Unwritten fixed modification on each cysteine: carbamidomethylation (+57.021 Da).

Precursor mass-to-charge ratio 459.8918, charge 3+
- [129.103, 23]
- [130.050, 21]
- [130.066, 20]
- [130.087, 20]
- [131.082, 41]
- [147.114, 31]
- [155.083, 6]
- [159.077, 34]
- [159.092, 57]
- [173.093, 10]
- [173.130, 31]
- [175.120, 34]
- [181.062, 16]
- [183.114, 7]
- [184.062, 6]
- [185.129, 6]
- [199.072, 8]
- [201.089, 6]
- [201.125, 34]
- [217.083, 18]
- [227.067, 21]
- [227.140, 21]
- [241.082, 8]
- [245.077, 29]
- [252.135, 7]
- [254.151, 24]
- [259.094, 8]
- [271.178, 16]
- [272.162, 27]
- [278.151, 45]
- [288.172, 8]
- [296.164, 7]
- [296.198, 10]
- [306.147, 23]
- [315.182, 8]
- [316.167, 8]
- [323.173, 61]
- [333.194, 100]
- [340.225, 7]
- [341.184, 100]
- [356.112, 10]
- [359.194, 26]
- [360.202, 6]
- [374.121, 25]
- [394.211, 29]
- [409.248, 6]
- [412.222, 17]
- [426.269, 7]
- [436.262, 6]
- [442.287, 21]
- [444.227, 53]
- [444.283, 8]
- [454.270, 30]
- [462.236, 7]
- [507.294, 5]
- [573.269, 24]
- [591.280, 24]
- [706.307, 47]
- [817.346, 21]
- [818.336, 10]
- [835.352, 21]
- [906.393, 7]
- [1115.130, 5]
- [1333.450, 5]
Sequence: SAISIAEDEEWK
Estimated probability: 50%
Runners-up: SAISLAEDEEWK - 50%
Neutral mass: 1376.654 Da
Interpreted peaks for the leading candidate:
147.114: y1
333.194: y2
462.236: y3
591.280: y4
706.307: y5
835.352: y6
906.393: y7
159.077: b2
272.162: b3
359.194: b4
129.103: y1-H2O
130.087: y1-NH3
315.182: y2-H2O
316.167: y2-NH3
444.227: y3-H2O
573.269: y4-H2O
817.346: y6-H2O
254.151: b3-H2O
341.184: b4-H2O
454.270: b5-H2O
131.082: a2
173.093: int(AE-CO)
173.130: int(IS-CO)
183.114: int(IS-H2O)
185.129: int(AI)
201.089: int(AE)
201.125: int(IS)
217.083: int(ED-CO)
227.067: int(ED-H2O)
241.082: int(EE-H2O)
245.077: int(ED)
259.094: int(EE)
356.112: int(EDE-H2O)
374.121: int(EDE)
159.092: imm(W)

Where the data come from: Sample source (organism): Homo sapiens. Protease for the digest: trypsin. Fragmentation: HCD.